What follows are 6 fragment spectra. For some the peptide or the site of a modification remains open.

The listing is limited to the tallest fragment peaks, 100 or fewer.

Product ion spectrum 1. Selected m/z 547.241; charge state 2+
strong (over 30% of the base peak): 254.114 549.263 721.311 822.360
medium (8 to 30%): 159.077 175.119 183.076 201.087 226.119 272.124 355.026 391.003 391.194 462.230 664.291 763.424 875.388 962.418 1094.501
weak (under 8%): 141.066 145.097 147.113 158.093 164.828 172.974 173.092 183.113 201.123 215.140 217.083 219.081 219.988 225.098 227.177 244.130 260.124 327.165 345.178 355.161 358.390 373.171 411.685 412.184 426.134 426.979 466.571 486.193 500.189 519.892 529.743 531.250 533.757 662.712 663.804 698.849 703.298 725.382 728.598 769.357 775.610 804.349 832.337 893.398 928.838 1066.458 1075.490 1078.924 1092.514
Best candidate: GVSEGDSASER
How sure: 0.55
Close rivals: GVSEDGSASER, probability 0.20
Two adjacent residues could be the other way round.
Peak identities for the first candidate: y7 at 721.311, y5 at 549.263, y6 at 664.291, b3-H2O at 226.119, y1 at 175.119, y3 at 391.194, y4 at 462.230, b4-H2O at 355.161, b4 at 373.171, y1-NH3 at 158.093, y8-H2O at 832.337, b5-H2O at 412.184, y5-H2O at 531.250, a4 at 345.178, b3 at 244.130

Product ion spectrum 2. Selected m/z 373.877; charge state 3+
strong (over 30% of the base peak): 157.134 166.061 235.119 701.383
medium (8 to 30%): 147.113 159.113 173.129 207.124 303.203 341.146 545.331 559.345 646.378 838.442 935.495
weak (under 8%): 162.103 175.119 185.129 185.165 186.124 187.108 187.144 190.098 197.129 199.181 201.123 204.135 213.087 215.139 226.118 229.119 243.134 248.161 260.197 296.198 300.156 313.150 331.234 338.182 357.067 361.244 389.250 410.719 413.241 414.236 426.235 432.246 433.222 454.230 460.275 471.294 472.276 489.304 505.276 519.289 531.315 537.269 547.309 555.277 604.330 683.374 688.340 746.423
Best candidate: AIPHPDQLTK
How sure: 0.99
Modifications: none
Bond coverage: 8 of 9
Peak identities: y6 at 701.383, internal PH at 235.119, a2 at 157.134, y7 at 838.442, internal PDQ at 341.146, internal PH-CO at 207.124, y8 at 935.495, y1 at 147.113, b2 at 185.129, y4 at 489.304, internal LT-CO at 187.144, internal PDQL at 454.230, internal PDQLT at 555.277, y2 at 248.161, internal LT at 215.139, y6-H2O at 683.374, y7-H2O^2 at 410.719, internal LT-H2O at 197.129, internal PD at 213.087, y5 at 604.330, internal PHPDQL at 688.340, y3 at 361.244, y4-H2O at 471.294, y4-NH3 at 472.276

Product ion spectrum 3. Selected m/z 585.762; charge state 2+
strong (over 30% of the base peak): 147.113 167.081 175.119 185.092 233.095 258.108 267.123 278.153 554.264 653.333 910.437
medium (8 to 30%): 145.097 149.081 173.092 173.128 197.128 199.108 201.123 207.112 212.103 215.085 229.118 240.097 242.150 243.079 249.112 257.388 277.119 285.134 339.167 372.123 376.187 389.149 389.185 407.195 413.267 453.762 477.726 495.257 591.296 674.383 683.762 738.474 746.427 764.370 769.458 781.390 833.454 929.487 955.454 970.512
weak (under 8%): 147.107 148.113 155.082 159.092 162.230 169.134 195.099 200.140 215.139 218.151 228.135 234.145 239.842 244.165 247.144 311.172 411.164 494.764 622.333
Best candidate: EMEQVFEMK
How sure: 0.99
Modifications: none
Bond coverage: 7 of 8
Peak identities: y4 at 554.264, y2 at 278.153, y7 at 910.437, y5 at 653.333, a2 at 233.095, y1 at 147.113, b2-H2O at 243.079, y6-NH3 at 764.370, b3-H2O at 372.123, y6 at 781.390, y3-H2O at 389.185, internal VFE at 376.187, internal MEQ at 389.149, y3 at 407.195

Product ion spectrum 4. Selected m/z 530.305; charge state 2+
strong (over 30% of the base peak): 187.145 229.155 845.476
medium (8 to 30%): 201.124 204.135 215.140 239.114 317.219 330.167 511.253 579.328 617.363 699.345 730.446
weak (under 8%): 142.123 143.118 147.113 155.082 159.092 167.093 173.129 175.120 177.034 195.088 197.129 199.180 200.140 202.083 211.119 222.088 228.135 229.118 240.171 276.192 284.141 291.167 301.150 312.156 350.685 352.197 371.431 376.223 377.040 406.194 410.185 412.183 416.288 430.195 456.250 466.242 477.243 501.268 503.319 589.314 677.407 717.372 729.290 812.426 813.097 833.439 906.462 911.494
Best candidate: TLDLNSVLGK
How sure: 0.99
Modifications: none
Bond coverage: 8 of 9
Peak identities: a2 at 187.145, y8 at 845.476, y2 at 204.135, y3 at 317.219, b2 at 215.140, y6 at 617.363, internal LD-CO at 201.124, y7 at 730.446, b3 at 330.167, internal LN at 228.135, y1 at 147.113, internal LD at 229.118, y4 at 416.288, y5 at 503.319, internal NSV at 301.150, internal LN-CO at 200.140, internal DLNS at 430.195, internal LDLN at 456.250, internal NS at 202.083, b2-H2O at 197.129, b3-H2O at 312.156

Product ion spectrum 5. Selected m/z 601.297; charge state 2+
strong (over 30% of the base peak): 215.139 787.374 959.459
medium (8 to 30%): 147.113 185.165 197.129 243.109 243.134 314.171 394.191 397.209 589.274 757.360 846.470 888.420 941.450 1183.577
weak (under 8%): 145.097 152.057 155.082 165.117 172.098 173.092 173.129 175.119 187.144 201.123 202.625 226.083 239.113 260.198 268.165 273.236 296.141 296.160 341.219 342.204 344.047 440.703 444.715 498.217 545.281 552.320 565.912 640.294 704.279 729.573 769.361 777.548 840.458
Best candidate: EIATPTHW[+31.9898]SK
How sure: 0.85
Modifications: dioxidation on W8
Bond coverage: 5 of 9
Peak identities: y6 at 787.374, a2 at 215.139, y8 at 959.459, y6^2 at 394.191, y4 at 589.274, b2 at 243.134, y1 at 147.113, y7 at 888.420, b4-H2O at 397.209, b3 at 314.171, y8-H2O at 941.450, internal AT-CO at 145.097, y6-H2O at 769.361, b3-H2O at 296.160, internal AT-H2O at 155.082, internal TH at 239.113, internal AT at 173.092, y7^2 at 444.715

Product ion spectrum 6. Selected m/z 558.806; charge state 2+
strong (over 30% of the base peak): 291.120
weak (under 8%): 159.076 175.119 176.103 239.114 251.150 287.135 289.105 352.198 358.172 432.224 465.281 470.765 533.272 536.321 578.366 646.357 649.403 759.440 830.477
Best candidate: TGQALLTHLY
How sure: 0.99
Modifications: none
Bond coverage: 6 of 9
Peak identities: y7 at 830.477, y6 at 759.440, b3 at 287.135, y5 at 646.357, internal LTH at 352.198, y3 at 432.224, b4 at 358.172, b2 at 159.076, y4 at 533.272, internal LLTH at 465.281, y8-H2O^2 at 470.765

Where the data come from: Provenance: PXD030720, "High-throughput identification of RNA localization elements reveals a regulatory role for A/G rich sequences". The sample originates from Mus musculus. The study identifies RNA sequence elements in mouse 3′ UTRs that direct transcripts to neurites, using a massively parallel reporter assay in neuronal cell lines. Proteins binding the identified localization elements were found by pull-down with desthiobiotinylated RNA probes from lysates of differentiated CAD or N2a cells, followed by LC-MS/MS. Digestion: trypsin. Acquisition was done on Q Exactive HF. Peaks come from MaxQuant's processed lists, in which most multiply charged fragments are given as 1+.